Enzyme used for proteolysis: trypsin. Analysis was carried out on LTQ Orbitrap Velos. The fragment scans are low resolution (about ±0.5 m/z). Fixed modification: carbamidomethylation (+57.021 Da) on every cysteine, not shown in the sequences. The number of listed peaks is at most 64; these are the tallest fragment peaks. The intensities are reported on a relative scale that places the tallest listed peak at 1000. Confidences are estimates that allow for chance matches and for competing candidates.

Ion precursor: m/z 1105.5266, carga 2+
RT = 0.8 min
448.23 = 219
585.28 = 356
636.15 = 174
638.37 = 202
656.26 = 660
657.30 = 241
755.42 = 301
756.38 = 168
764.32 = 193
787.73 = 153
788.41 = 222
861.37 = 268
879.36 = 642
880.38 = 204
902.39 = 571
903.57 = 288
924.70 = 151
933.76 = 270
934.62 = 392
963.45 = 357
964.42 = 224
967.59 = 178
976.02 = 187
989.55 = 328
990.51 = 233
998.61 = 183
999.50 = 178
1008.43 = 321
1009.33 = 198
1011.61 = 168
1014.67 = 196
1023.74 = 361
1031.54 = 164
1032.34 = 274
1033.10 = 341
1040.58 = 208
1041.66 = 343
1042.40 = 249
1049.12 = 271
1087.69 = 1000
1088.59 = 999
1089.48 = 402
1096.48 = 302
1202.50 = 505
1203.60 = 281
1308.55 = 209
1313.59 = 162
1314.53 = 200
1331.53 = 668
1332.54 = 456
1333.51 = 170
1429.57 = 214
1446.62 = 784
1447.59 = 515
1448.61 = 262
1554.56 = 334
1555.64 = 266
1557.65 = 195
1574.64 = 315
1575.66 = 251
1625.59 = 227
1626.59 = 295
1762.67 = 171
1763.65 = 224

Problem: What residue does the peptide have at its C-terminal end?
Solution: Residue: lysine (K).

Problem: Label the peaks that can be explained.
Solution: y4 at 448.23, y5 at 585.28, y6 at 656.26, y7 at 755.42, y8 at 902.39, y9 at 1031.54, y11 at 1202.50, y12 at 1331.53, y13 at 1446.62, y14 at 1574.64, y14^2+ at 787.73, y17^2+ at 998.61, y18^2+ at 1049.12, b5 at 636.15, b6 at 764.32, b7 at 879.36, b8 at 1008.43, b11 at 1308.55, b13 at 1554.56, b14 at 1625.59, b15 at 1762.67, b17^2+ at 976.02, y6-H2O at 638.37, y12-H2O at 1313.59, y12-NH3 at 1314.53, y13-NH3 at 1429.57, y14-NH3 at 1557.65, b7-H2O at 861.37, p-H2O^2+ at 1096.48, y6 isotope at 657.30, y7 isotope at 756.38, b7 isotope at 880.38, y8 isotope at 903.57, b8 isotope at 1009.33, y11 isotope at 1203.60, y12 isotope at 1332.54, y13 isotope at 1447.59, b13 isotope at 1555.64, y14 isotope at 1575.66, b15 isotope at 1763.65

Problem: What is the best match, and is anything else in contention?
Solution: ITEYEKDENGEFVAHTSLK
Conf.: near certain, 99%
Lower-ranked matches: none close

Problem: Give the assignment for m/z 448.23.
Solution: The signal at m/z 448.23 corresponds to y4, namely the last 4 residues (TSLK), charge 1+.

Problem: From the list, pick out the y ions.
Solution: y4, y5, y6, y7, y8, y9, y11, y12, y13, y14, y17 and y18.

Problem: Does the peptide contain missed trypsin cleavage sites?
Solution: 1, located after K6.

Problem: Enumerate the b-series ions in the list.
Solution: b5, b6, b7, b8, b11, b13, b14, b15 and b17.